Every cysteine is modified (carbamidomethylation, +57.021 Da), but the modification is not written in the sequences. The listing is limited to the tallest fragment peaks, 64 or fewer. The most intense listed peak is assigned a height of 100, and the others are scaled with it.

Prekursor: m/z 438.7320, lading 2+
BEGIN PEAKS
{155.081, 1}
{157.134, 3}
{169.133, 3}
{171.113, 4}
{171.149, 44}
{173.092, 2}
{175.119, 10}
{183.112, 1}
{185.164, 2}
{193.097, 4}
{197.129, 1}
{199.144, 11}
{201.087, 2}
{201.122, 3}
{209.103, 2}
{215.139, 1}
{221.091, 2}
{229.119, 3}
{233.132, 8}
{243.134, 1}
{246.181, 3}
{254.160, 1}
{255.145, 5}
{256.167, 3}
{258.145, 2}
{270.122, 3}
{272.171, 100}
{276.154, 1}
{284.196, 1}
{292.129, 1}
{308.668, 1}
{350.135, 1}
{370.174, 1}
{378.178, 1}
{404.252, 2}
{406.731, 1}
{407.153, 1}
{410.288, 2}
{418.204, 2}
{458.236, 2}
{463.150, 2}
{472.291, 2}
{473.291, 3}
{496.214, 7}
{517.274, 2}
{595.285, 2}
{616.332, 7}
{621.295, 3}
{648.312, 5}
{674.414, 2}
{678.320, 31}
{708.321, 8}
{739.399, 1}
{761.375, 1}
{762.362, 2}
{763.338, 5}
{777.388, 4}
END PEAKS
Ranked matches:
- VVGYADPR - 99%
Mods: none
Molecular formula: C39H61N11O12
Calculated monoisotopic mass: 875.4501 Da
Intensity explained: 67%
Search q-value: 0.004
Protein: Peptidoglycan associated lipoprotein (pal, O67903)
Specificity: one end was not made by the enzyme
Peak identities: y_1 at 175.119; y_2 at 272.171; y_4 at 458.236; y_5 at 621.295; y_6 at 678.320; y_7 at 777.388; b_2 at 199.144; b_3 at 256.167; y_2-H2O at 254.160; y_2-NH3 at 255.145; y_3-NH3 at 370.174; a_2 at 171.149; internal GY-CO at 193.097; internal GY at 221.091; internal GYA at 292.129; internal YAD at 350.135; internal GYAD at 407.153

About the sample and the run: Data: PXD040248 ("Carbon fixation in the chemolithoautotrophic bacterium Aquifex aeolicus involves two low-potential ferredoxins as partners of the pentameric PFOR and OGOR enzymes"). Source species: Aquifex aeolicus. The sample was digested using trypsin. The measurements used Q Exactive as the mass spectrometer and HCD for fragmentation.